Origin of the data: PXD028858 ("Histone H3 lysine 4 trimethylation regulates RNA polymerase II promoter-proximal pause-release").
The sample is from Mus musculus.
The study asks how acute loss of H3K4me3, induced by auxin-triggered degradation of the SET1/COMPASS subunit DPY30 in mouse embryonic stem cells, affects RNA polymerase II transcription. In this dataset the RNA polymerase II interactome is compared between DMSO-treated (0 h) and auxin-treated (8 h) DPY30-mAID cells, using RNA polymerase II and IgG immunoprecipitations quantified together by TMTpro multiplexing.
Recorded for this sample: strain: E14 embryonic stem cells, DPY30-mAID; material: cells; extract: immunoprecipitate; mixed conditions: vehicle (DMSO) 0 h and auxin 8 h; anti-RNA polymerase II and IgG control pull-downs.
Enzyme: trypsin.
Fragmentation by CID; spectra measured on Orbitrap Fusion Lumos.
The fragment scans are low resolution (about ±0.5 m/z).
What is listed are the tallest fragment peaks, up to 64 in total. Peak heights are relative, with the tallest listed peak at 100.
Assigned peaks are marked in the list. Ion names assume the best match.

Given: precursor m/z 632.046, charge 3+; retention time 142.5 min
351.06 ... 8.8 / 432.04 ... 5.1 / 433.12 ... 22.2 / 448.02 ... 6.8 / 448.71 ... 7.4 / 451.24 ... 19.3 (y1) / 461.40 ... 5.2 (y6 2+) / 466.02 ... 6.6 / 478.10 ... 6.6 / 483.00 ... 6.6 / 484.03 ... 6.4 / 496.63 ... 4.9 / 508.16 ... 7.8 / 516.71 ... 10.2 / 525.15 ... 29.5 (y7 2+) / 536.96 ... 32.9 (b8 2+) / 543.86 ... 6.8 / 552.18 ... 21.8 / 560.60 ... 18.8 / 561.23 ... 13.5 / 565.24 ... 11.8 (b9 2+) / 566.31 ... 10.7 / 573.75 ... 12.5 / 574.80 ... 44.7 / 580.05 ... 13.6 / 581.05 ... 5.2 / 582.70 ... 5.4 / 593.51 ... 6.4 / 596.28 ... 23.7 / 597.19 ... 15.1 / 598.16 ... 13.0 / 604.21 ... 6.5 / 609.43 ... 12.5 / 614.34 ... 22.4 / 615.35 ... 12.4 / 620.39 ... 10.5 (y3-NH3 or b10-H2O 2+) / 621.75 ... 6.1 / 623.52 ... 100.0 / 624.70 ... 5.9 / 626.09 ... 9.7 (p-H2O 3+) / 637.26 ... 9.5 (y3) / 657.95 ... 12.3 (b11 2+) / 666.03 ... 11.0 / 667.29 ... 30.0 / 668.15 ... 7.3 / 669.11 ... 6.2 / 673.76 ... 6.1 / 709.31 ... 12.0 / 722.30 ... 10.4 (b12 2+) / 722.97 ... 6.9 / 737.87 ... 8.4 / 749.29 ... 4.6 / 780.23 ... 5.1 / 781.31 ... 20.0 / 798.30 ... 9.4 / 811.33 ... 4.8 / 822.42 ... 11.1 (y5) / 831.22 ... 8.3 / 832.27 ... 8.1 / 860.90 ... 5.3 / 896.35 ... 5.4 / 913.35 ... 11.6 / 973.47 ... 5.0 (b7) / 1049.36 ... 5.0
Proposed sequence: (+304.21)-LLSGLGQVGQGEK(+304.21) (confidence 90%)
Molecular formula: C71[13C]14H146N18[15N]4O25
Calculated mass: 1893.1181 Da
Intensity explained: 20%
Bond coverage: 7 of 12
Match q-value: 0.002
Protein match: Protein MMS22-like (Mms22l, B1AUR6)
Position in protein: 1221-1233
Measured neutral mass: 1893.116 Da
Order not fixed by the main ion series: L1-G6